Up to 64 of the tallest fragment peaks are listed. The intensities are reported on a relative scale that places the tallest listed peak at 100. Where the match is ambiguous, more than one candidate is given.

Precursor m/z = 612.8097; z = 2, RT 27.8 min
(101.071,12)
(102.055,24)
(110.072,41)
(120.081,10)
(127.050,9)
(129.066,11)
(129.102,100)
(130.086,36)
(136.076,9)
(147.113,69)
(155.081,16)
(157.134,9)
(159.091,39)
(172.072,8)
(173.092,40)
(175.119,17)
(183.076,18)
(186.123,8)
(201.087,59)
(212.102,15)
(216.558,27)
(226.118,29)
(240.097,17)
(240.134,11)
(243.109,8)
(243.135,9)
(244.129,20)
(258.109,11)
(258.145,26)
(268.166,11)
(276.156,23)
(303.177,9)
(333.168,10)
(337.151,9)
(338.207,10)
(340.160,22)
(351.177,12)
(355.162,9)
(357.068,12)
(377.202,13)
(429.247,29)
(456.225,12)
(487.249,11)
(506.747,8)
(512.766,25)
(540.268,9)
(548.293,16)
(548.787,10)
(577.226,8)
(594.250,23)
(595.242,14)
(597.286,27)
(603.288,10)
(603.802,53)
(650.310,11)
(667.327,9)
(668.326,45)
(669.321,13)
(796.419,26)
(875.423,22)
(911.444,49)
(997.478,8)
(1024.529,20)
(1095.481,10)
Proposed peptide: EAIDKAGYTEK
ID confidence: 99%
Modified residues: none
Elemental formula: C53H85N13O20
Calculated mass: 1223.6034 Da
Error: +1.2 ppm
Matched intensity: 57%
Bond coverage: 10 of 10
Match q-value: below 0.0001
Protein match: Gamma-enolase (ENO2, P09104)
Location: 229-239
Residues whose order the peaks leave open: none
Fragment matches:
(101.071,12) internal AG-CO
(102.055,24) a1
(110.072,41) none
(120.081,10) none
(127.050,9) none
(129.066,11) internal AG
(129.102,100) y1-H2O
(130.086,36) y1-NH3
(136.076,9) imm(Y)
(147.113,69) y1
(155.081,16) none
(157.134,9) none
(159.091,39) none
(172.072,8) none
(173.092,40) a2
(175.119,17) none
(183.076,18) b2-H2O
(186.123,8) none
(201.087,59) b2
(212.102,15) none
(216.558,27) none
(226.118,29) none
(240.097,17) none
(240.134,11) none
(243.109,8) none
(243.135,9) none
(244.129,20) internal DK
(258.109,11) none
(258.145,26) y2-H2O
(268.166,11) none
(276.156,23) y2
(303.177,9) none
(333.168,10) none
(337.151,9) none
(338.207,10) none
(340.160,22) none
(351.177,12) none
(355.162,9) none
(357.068,12) none
(377.202,13) y3
(429.247,29) none
(456.225,12) y8^2
(487.249,11) none
(506.747,8) none
(512.766,25) y9^2
(540.268,9) y4
(548.293,16) y10^2
(548.787,10) none
(577.226,8) none
(594.250,23) none
(595.242,14) none
(597.286,27) y5
(603.288,10) none
(603.802,53) p-H2O^2
(650.310,11) y6-H2O
(667.327,9) none
(668.326,45) y6
(669.321,13) none
(796.419,26) y7
(875.423,22) none
(911.444,49) y8
(997.478,8) none
(1024.529,20) y9
(1095.481,10) none

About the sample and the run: The analysed material came from Homo sapiens. Sample details: material: brain tissue; clinical group: idiopathic Parkinson's disease. The protease here was trypsin. How were the spectra acquired? On Q Exactive HF, using HCD.